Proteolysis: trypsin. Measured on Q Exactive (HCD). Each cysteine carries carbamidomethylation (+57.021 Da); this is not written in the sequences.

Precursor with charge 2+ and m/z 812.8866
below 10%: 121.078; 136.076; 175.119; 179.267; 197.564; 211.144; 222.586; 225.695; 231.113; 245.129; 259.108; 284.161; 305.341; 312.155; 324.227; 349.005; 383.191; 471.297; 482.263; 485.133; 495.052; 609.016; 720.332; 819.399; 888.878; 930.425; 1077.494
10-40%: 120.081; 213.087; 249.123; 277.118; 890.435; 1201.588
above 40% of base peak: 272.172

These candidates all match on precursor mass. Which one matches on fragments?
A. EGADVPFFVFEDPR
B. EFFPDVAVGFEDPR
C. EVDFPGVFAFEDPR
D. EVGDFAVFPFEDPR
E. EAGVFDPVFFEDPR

Candidate B, EFFPDVAVGFEDPR. Ion matches (b and y): 2 for A, 7 for B, 2 for C, 2 for D and 2 for E.

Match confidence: secure
Labelled peaks: imm F 120.081, y1 175.119, int PD 213.087, int FP 245.129, a2 249.123, b2-H2O 259.108, y2 272.172, b2 277.118, int PDV 312.155, int PDVA 383.191, int PDVAV 482.263, y6 720.332, y7 819.399, y8 890.435, y11 1201.588